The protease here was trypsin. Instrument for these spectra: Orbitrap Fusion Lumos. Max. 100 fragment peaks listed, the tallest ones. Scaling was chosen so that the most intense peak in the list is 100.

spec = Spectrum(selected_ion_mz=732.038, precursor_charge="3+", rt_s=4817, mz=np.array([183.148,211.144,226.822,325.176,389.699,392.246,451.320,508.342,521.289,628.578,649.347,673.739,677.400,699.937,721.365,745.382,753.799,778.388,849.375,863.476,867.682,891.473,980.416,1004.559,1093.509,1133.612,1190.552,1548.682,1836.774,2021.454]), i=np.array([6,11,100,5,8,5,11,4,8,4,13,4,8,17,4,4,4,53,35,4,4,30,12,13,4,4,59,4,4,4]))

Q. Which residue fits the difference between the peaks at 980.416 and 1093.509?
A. Gap 113.093: leucine or isoleucine (L/I), residue mass 113.084.

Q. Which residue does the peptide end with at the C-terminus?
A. Arginine, i.e. R.

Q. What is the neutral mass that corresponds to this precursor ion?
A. M = (m/z − 1.00728) × 3 = 2193.092 Da.

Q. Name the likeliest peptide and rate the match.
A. {"[TMTpro]-SEQEIIPLMPTEEMSR": "90%", "[TMTpro]-SEQELIPIMPTEEMSR": "5%"}

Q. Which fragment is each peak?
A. 183.148 int. IP-CO | 211.144 int. IP | 392.246 b1 | 521.289 b2 | 649.347 b3 | 778.388 b4 | 849.375 y7 | 863.476 a5 | 891.473 b5 | 980.416 y8 | 1004.559 b6 | 1093.509 y9 | 1190.552 y10

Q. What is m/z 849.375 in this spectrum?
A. That peak, m/z 849.375, is y7: the last 7 residues (PTEEMSR), charge 1+.